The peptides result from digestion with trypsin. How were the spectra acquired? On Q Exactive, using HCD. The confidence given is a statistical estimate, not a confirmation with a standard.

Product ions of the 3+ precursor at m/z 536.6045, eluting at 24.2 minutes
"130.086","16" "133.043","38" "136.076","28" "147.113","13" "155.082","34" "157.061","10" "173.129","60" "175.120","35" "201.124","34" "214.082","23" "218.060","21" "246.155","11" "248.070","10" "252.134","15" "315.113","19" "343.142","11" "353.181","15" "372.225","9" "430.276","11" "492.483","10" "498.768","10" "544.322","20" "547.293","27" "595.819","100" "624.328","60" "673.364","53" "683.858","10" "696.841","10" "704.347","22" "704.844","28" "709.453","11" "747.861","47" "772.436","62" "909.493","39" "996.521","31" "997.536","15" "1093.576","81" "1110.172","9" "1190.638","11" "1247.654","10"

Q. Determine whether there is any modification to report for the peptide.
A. Yes. To be listed: carbamidomethylation on C3.

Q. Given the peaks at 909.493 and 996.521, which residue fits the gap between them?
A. The step is 87.028; serine (S) has residue mass 87.032 and matches it.

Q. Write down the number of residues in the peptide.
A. 15 residues long.

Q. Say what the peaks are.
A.
y1	175.12
y2	246.16
y4	430.28
y5	544.32
y6	673.36
y7	772.44
y8	909.49
y9	996.52
y9 2+	498.77
y10	1093.58
y10 2+	547.29
y11	1190.64
y11 2+	595.82
y12	1247.65
y12 2+	624.33
y13 2+	704.35
y14 2+	747.86
b2	201.12
b3-H2O	343.14
a2	173.13
GP internal	155.08
C(cam)G internal	218.06
SC(cam) internal	248.07
GPP internal	252.13
C(cam)GP internal	315.11
imm. C(cam)	133.04
y13 2+ 13C	704.84

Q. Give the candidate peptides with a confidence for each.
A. ISC(cam)GPPSHVENAIAR, probability 99%

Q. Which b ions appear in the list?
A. b2.

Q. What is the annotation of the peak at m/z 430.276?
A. The ion at m/z 430.276 is y4, corresponding to the last 4 residues (AIAR), charge 1+.

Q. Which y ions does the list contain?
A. y1, y2, y4, y5, y6, y7, y8, y9, y10, y11, y12, y13 and y14.